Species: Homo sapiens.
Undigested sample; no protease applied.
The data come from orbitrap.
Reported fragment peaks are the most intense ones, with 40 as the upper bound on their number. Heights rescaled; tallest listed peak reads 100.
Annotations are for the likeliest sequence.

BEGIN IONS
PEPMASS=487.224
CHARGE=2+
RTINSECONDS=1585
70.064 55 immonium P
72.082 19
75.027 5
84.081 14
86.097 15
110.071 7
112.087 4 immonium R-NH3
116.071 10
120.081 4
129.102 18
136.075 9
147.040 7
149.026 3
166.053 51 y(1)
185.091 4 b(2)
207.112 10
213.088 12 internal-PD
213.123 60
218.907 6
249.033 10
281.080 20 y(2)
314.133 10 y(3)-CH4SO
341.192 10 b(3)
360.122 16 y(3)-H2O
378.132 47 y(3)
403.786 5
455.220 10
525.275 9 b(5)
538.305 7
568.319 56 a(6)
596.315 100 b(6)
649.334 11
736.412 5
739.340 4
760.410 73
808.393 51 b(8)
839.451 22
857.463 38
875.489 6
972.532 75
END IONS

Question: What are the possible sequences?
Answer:
#1 SPRPSAPDM[+15.9949] 0.99

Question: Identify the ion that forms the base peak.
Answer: The ion observed at m/z 596.315 is b(6). It represents the first 6 residues (SPRPSA), charge 1+.

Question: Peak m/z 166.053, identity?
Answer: For m/z 166.053, the assignment is y(1): the last residue (M), charge 1+.